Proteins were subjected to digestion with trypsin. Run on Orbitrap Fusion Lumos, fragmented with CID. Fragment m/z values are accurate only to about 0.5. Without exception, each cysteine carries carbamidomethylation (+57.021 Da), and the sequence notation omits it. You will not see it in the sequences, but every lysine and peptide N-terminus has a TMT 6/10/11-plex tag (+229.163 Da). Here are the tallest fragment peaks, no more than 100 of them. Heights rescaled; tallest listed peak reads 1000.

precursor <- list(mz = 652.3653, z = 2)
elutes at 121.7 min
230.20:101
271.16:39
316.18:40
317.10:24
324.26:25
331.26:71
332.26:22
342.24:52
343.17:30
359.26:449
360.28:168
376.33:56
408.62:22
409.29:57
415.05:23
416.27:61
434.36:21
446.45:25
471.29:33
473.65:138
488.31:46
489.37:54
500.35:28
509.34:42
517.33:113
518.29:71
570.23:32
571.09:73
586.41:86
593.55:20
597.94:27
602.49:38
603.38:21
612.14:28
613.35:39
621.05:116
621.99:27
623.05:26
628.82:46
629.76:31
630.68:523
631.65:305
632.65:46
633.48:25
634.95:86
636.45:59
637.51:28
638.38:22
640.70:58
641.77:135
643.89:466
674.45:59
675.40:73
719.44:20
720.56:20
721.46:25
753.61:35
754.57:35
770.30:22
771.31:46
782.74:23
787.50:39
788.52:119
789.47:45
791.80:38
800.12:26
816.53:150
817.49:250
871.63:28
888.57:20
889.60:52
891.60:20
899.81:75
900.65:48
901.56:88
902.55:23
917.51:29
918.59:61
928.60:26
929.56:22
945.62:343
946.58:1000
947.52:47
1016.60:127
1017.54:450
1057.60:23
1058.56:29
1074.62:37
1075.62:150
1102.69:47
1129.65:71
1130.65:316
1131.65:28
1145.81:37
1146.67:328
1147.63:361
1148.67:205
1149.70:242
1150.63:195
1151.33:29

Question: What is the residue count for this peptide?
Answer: Its length is 9 residues.

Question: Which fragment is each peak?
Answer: 488.31 -> y4; 674.45 -> y5 +W; 787.50 -> y6 +L; 888.57 -> y7 +T; 945.62 -> y8 +G; 473.65 -> y8 2+; 416.27 -> b2 +EG; 517.33 -> b3 +T; 816.53 -> b5 +LW; 1016.60 -> b7 +EA; 1129.65 -> b8 +L; 342.24 -> y3-NH3; 471.29 -> y4-NH3; 331.26 -> a1; 489.37 -> a3; 788.52 -> a5; 359.26 -> y3 or b1

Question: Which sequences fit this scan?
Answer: EGTLWEALR, 99%

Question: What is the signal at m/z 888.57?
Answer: The ion at m/z 888.57 is y7, corresponding to the last 7 residues (TLWEALR), charge 1+.